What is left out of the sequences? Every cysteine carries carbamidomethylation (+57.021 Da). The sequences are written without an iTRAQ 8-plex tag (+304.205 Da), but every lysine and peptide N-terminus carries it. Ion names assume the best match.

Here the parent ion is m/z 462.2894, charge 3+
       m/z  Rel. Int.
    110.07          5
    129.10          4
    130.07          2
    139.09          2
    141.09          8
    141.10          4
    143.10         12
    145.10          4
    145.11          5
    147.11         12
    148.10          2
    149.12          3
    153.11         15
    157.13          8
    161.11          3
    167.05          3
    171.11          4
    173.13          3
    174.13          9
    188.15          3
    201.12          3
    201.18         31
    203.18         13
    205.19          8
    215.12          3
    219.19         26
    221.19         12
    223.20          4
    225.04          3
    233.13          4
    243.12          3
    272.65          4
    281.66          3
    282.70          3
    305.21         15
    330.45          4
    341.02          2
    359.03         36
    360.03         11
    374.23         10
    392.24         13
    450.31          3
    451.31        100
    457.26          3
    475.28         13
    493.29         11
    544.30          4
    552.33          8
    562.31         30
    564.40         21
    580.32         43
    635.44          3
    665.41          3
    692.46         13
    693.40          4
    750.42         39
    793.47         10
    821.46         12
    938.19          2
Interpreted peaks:
- y1 +K, 451.31
- y2 +I, 564.40
- y2^2, 282.70
- y3 +A, 635.44
- y4 +G, 692.46
- b1 +S, 392.24
- b2 +T, 493.29
- b3 +S, 580.32
- b5 +LG, 750.42
- b6 +A, 821.46
- b2-H2O, 475.28
- b3-H2O, 562.31
- a3, 552.33
- a6, 793.47
- internal-LG, 171.11
- internal-SL-CO, 173.13
- internal-SL, 201.12
- cleaved tag, 305.21
Best hit: STSLGAIK
ID confidence: uncertain, 50%
Next best: STSLGALK - uncertain, 50%
Leucine and isoleucine cannot be told apart here.

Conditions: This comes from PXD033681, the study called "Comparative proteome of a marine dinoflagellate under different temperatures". Organism: Prorocentrum donghaiense. The study asks how temperature changes the proteome of the marine dinoflagellate Prorocentrum donghaiense. Cultures were acclimated semi-continuously at 19, 22, 25 and 28 °C, and two biological replicates per temperature were combined in one iTRAQ 8-plex set that was fractionated before LC-MS/MS. The sample: material: cells; medium: K medium in filtered seawater (30 psu); itraq mix: 19, 22, 25 and 28 °C, two biological replicates each. Cleaved with trypsin. The mass spectrometer used was Q Exactive, with HCD as the fragmentation method.